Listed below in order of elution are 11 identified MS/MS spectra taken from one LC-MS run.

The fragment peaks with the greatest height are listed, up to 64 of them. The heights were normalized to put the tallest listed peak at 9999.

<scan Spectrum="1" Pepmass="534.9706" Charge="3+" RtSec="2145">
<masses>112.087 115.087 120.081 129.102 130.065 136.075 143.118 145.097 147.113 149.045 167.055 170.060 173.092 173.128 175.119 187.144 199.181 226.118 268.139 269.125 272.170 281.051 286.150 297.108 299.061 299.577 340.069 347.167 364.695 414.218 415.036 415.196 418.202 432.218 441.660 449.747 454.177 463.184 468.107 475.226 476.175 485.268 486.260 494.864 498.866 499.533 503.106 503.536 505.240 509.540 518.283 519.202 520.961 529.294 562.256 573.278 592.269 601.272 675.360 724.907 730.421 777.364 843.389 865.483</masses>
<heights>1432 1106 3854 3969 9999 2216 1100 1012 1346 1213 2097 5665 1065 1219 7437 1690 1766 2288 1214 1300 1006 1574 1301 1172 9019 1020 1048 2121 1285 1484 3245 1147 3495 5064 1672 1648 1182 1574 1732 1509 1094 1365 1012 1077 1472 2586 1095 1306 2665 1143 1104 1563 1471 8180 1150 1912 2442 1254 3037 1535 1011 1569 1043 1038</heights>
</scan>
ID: HGRYLTVAAVFRGR, 90%
Peak assignments:
112.087,imm R-17
120.081,imm F
136.075,imm Y
175.119,y1
364.695,b6^2
449.747,b8^2
485.268,b9^2
518.283,y4-17
529.294,precursor-17^3
724.907,y13-17^2

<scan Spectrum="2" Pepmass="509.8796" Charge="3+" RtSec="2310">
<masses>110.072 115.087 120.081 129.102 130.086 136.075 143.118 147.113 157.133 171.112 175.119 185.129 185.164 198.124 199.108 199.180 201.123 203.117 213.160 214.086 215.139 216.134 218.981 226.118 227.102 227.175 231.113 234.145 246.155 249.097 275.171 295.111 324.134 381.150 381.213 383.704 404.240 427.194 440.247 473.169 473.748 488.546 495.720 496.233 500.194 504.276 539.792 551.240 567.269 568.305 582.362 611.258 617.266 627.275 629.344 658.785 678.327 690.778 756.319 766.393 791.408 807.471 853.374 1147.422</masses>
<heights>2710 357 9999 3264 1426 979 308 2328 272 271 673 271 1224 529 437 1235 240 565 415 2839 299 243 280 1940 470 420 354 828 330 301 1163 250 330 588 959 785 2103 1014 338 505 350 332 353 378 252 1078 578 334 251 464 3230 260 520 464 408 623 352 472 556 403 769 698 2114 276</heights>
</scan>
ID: FM(+15.99)DQHPEMDFSK, 99%
Peak assignments:
110.072,imm H
120.081,imm F
129.102,y1-18
130.086,y1-17
147.113,y1
199.108,int(PE-28)
216.134,y2-18
227.102,int(PE)
231.113,b2-64
234.145,y2
295.111,b2
381.150,int(DQH)
381.213,y3
427.194,y7^2
473.169,int(PEMD)
488.546,precursor-64^3
495.720,y8^2
496.233,y4
551.240,y9-17^2
611.258,b5-64
617.266,y10^2
627.275,y5
658.785,y11-64^2
690.778,y11^2
756.319,y6
853.374,y7
1147.422,b9

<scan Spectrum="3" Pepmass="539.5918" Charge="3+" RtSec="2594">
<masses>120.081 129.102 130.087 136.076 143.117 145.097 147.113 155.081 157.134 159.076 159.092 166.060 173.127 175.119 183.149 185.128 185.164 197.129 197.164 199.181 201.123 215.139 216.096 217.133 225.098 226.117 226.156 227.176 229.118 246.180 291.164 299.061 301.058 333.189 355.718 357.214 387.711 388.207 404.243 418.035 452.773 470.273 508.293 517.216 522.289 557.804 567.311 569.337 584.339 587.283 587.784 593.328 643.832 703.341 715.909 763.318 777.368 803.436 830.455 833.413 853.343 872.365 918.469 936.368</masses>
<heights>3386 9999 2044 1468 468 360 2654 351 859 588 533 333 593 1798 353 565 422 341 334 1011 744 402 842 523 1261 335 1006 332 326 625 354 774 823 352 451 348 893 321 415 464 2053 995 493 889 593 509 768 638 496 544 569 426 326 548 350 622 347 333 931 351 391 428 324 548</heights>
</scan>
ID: KVEINPPDDM(+15.99)EWK, 90%
Peak assignments:
129.102,y1-18
130.087,y1-17
147.113,y1
159.092,imm W
333.189,y2
357.214,b3
517.216,y8^2
567.311,b5-17
584.339,b5
936.368,y7

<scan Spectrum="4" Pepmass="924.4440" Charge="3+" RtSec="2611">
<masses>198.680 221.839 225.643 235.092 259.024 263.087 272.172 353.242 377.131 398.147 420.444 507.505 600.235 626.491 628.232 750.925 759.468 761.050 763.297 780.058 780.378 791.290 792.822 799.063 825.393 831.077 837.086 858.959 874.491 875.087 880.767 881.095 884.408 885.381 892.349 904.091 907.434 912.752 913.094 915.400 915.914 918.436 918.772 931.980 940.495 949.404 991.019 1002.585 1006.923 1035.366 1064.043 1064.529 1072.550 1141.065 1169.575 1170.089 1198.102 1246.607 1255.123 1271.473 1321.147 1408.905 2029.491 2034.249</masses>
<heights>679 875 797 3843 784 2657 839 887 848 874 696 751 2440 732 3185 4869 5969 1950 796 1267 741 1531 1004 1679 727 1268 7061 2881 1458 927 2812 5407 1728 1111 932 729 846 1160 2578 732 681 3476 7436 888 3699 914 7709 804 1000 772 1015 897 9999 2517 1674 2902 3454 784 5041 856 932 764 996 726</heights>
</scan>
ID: MMNGGHYTYSENRVEKDGLILTSR, 99%
Peak assignments:
235.092,a2
263.087,b2
377.131,b3
600.235,a6
628.232,b6
750.925,y13^2
759.468,y7
763.297,a7
791.290,b7
799.063,y21^3
837.086,y22^3
858.959,y15^2
874.491,y8
880.767,y23^3
881.095,y23^3+i
885.381,b15^2
892.349,b8
918.436,precursor-18^3
918.772,precursor-17^3
931.980,y16-17^2
940.495,y16^2
949.404,b16^2
991.019,y17^2
1002.585,y9
1006.923,b17^2
1064.043,y18-17^2
1072.550,y18^2
1141.065,y19^2
1169.575,y20^2
1198.102,y21^2
1246.607,b22-18^2
1255.123,y22^2
1271.473,b11

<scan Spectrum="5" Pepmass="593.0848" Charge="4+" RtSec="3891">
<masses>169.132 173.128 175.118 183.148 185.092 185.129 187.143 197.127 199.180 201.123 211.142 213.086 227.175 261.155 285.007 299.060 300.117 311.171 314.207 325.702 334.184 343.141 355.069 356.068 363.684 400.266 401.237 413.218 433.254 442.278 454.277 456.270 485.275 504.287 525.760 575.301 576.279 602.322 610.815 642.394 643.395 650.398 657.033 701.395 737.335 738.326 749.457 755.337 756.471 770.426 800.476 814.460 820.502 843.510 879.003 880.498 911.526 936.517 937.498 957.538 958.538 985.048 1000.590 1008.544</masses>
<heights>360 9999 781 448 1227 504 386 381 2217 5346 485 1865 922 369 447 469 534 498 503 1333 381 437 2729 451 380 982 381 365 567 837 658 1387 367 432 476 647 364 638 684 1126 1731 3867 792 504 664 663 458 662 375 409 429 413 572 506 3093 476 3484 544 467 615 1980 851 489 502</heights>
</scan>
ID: TVISPDPNLRIDEVAVPVHVAK, 90%
Peak assignments:
169.132,int(VP-28)
173.128,a2
185.092,int(SP)
197.127,int(VP)
201.123,b2
213.086,int(PD)
300.117,int(SPD)
314.207,b3
325.702,y6^2
334.184,int(PVH)
401.237,b4
433.254,int(VPVH)
454.277,y4
650.398,y6
657.033,y18^3
749.457,y7
820.502,y8
879.003,y16^2
936.517,y17^2
937.498,b9
958.538,b18^2
985.048,y18^2

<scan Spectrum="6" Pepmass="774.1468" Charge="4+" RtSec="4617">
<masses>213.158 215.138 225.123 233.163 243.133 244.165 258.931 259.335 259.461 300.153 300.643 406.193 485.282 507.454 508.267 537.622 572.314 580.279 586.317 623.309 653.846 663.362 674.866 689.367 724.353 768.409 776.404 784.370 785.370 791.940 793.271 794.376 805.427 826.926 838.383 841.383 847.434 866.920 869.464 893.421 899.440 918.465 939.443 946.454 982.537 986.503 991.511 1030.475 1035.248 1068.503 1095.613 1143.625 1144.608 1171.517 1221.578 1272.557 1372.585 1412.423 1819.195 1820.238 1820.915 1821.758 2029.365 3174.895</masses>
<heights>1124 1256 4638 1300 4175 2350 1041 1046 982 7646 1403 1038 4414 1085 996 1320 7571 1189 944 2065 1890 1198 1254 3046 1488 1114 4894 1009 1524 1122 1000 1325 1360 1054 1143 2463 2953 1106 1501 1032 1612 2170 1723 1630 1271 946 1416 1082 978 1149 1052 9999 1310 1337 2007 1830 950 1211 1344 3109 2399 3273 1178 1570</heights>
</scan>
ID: (+42.01)-SIGVPIKVLHEAEGHIVTCETNTGEVYR, 90%
Peak assignments:
215.138,a2
225.123,b2-18
243.133,b2
300.153,b3
623.309,y5
724.353,y6
805.427,b15^2
838.383,y7
939.443,y8
1068.503,y9
1171.517,y10
1272.557,y11

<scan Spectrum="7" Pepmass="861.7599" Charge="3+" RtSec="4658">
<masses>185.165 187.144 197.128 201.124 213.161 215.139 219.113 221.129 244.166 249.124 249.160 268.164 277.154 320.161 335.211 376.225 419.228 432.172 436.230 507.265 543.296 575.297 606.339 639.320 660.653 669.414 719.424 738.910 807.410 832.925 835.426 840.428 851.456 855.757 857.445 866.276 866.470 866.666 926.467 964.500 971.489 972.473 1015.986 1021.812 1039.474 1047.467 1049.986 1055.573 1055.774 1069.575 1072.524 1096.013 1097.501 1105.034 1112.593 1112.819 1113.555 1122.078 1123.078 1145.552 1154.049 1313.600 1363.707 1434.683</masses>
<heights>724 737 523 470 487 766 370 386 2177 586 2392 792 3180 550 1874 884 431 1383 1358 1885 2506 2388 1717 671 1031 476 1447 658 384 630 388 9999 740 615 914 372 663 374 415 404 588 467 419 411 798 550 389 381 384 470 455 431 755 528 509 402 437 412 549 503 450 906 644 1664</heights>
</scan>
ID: YLVLDEADRMLDM(+15.99)GFEPQIRR, 90%
Peak assignments:
249.160,a2
277.154,b2
335.211,y5^2
376.225,b3
543.296,y9-64^2
575.297,y9^2
669.414,y5
807.410,y20^3
832.925,y13^2
840.428,precursor-64^3
855.757,precursor-18^3
1039.474,y17-17^2
1096.013,y18-17^2
1145.552,y19-17^2
1154.049,y19^2
1434.683,b12

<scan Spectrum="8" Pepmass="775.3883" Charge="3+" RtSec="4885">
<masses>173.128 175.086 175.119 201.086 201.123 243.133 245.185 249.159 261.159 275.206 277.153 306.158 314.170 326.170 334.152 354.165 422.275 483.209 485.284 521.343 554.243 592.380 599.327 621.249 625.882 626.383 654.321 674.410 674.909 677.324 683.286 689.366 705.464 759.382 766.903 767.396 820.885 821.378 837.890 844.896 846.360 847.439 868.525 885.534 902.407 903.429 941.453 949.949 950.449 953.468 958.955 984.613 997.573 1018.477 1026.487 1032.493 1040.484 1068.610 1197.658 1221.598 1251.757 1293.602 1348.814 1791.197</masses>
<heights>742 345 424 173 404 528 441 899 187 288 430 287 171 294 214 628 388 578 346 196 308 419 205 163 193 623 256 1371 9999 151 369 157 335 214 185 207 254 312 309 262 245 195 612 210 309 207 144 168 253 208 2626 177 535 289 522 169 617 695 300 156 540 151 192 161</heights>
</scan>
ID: IYNDDKNTYIRYELDYIL, 90%
Peak assignments:
245.185,y2
249.159,a2
277.153,b2
599.327,y9^2
621.249,b5
844.896,b13^2
846.360,b7-17
949.949,b15-18^2
950.449,b15-18^2+i
958.955,b15^2
1040.484,b16^2
1197.658,y9

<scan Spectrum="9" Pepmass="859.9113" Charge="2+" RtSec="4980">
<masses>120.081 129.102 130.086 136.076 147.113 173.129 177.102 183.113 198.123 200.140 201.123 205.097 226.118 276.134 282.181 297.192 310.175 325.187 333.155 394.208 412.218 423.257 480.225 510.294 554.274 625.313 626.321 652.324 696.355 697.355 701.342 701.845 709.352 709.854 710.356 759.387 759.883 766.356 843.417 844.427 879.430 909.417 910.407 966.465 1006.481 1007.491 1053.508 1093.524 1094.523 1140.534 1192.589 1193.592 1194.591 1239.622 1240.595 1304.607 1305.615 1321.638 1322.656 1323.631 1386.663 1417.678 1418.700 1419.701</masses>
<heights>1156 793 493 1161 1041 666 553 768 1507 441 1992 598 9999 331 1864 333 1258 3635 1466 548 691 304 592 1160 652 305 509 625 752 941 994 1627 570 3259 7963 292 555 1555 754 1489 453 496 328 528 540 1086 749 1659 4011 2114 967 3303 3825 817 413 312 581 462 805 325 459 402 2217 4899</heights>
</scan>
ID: GFQFVSSSLPDICYR, 90%
Peak assignments:
120.081,imm F
136.076,imm Y
177.102,a2
205.097,b2
333.155,b3
480.225,b4
554.274,y4
766.356,y6
879.430,y7
966.465,y8
1053.508,y9
1140.534,y10
1386.663,y12

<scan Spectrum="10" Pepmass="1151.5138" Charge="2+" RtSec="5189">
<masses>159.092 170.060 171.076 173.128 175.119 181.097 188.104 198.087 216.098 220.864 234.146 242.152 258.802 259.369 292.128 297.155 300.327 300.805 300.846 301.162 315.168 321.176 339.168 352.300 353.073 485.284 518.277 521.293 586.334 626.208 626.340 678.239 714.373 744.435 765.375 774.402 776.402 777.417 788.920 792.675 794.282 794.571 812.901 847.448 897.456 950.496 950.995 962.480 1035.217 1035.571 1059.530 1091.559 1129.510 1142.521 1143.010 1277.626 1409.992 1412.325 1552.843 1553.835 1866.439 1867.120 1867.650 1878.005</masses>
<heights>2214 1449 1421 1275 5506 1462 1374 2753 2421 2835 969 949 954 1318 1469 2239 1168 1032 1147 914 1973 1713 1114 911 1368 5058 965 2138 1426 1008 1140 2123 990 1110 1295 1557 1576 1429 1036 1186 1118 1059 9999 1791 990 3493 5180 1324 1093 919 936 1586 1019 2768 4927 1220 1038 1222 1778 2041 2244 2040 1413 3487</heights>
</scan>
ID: (-17.03)-QSNSYDMFMRGEEILSGAQR, 90%
Peak assignments:
171.076,a2
175.119,y1
198.087,int(SGA-18)
216.098,int(SGA)
678.239,b6
744.435,y7
812.901,y14^2
1059.530,y10
1142.521,precursor-18^2
1143.010,precursor-17^2

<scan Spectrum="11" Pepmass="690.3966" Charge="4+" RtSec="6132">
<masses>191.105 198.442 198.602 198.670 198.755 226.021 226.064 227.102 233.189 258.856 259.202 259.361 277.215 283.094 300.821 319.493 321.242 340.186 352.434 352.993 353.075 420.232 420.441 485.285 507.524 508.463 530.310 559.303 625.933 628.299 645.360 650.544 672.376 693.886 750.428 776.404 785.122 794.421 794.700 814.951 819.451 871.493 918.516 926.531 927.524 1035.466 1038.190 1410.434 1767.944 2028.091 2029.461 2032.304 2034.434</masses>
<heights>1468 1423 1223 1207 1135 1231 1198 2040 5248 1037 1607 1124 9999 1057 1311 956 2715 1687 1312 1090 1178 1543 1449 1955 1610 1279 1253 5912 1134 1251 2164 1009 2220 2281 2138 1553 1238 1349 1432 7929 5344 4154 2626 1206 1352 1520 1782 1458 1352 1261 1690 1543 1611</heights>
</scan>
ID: KAQLVVIAHDVDPIELVVFLPALCR, 90%
Peak assignments:
340.186,int(PIE)
559.303,y5
645.360,b12^2
672.376,y6
693.886,b13^2
750.428,b14^2
814.951,b15^2
819.451,y7
871.493,b16^2
918.516,y8

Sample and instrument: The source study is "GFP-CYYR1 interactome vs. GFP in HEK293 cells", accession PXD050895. The sample material stems from Homo sapiens. Digestion protease: trypsin. Run on Q Exactive HF-X, fragmented with HCD.